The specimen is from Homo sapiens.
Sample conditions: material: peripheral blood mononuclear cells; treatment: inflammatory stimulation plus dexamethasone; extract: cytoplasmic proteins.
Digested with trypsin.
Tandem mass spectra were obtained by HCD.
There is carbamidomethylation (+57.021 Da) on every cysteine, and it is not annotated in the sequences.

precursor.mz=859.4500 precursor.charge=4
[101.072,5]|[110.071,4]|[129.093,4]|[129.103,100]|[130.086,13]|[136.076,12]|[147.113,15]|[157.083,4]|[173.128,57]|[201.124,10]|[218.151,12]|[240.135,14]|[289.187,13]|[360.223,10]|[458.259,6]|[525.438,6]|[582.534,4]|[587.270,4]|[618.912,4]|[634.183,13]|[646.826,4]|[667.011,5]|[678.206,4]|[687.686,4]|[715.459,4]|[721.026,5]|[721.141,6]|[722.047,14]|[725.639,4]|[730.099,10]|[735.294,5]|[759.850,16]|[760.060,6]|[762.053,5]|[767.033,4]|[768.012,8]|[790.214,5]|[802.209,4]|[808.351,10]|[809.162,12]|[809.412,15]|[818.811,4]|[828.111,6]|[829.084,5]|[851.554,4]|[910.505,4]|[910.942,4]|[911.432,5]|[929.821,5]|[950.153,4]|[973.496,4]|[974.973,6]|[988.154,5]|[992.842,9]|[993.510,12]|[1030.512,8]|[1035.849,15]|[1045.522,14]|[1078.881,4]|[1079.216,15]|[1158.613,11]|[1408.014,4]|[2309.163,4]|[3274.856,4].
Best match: TVKEEAEKPEREAKEQHQKLWEEQLAAAK picked at isotope +1 (prob. 90%)
Modified residues: none
Chemical formula: C149H241N43O50
Monoisotopic mass: 3432.7637 Da
Species: Homo sapiens
Order not fixed by the main ion series: T1-V2, E5-K19, W21-L25
Assigned peaks: y1 at 147.113, y2 at 218.151, y3 at 289.187, y4 at 360.223, y9 at 1045.522, y10 at 1158.613, y25+++ at 992.842, y26+++ at 1035.849, b2 at 201.124, b4 at 458.259, y1-H2O at 129.103, y1-NH3 at 130.086, a2 at 173.128, imm(Q) at 101.072, imm(H) at 110.071